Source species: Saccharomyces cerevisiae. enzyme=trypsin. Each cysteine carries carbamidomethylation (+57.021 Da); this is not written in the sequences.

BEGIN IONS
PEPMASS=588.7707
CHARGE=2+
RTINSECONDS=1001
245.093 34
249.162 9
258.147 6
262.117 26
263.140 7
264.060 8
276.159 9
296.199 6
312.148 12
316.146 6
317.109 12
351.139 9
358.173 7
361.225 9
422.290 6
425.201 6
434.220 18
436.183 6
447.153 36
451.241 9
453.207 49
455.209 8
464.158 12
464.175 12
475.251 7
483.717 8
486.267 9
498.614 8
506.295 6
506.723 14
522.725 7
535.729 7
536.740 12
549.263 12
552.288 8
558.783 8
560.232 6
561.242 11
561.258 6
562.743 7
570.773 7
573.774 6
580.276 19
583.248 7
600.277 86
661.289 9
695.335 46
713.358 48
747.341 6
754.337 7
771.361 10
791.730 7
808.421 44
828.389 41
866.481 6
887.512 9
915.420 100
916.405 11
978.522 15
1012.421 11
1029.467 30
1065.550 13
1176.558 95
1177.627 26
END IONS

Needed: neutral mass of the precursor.
Taking the proton mass 1.00728 off the m/z and then multiplying by 2 gives 1175.527 Da.

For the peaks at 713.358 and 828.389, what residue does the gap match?
The peaks are 115.031 apart, matching aspartate (D) with residue mass 115.027.

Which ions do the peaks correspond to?
b2-NH3 = 245.093; b2 = 262.117; int NSD = 317.109; y3-NH3 = 436.183; b4-NH3 = 447.153; y3 = 453.207; b4 = 464.175; y8-NH3²⁺ = 506.723; b5-NH3 = 560.232; y4-NH3 = 583.248; y4 = 600.277; y5 = 713.358; y6 = 828.389; y7 = 915.420; y8-NH3 = 1012.421; y8 = 1029.467

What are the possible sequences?
  FNSDLFYDR (0.99)

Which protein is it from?
Chromatin structure-remodeling complex subunit RSC7 (NPL6, P32832), residues 330 to 338.

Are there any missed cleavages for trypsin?
There are none.

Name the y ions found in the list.
y3, y4, y5, y6, y7 and y8.

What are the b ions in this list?
b2 and b4.